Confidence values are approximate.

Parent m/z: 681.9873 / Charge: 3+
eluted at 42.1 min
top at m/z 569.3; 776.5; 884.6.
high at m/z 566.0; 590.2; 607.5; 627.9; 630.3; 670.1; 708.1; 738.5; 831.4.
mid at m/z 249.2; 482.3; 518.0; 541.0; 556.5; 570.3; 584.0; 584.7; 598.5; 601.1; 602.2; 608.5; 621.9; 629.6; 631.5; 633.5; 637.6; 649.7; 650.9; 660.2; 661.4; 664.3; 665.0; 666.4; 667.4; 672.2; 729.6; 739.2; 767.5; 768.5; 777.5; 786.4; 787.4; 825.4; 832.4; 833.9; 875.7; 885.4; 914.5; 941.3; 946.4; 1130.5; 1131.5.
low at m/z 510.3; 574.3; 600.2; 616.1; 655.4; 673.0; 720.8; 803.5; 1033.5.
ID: YLTDHGVKPSDFN[+0.9840]SYGSR
Estimated probability: 0.98
Mods: deamidation on N13
Mass error: +3.3 ppm
Protein match: Aconitate hydratase A (GRAN_1958, A0A4Q0T8Z7)
Order taken from the database: G6-V7, F12-N13, Y15-R18
Peak labels:
a(2): 249.2
y(4): 482.3
b(10)-H2O^2: 541.0
y(10)^2: 566.0
y(5): 569.3
y(5) isotope: 570.3
y(16)^3: 590.2
b(11)-H2O^2: 598.5
b(11)^2: 607.5
y(17)^3: 627.9
b(5): 630.3
b(5) isotope: 631.5
y(13)^2: 708.1
b(13)^2: 738.5
y(14)^2: 776.5
b(7): 786.4
b(7) isotope: 787.4
y(7): 831.4
y(7) isotope: 832.4
y(15)^2: 833.9
y(16)^2: 884.6
b(8): 914.5
y(17)^2: 941.3
y(8): 946.4
y(9): 1033.5
y(10): 1130.5
y(10) isotope: 1131.5

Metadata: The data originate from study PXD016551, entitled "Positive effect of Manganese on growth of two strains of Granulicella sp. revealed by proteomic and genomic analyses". organism=Granulicella sp. Conditions of this sample: strain: 5B5; genome: CP046444; material: cells (cytosolic protein extract); time: day 4 of growth; medium: PSYL5 medium. The digesting enzyme was trypsin. Acquisition details: instrument LTQ Orbitrap Velos, fragmentation CID. The fragment scans are low resolution (about ±0.5 m/z).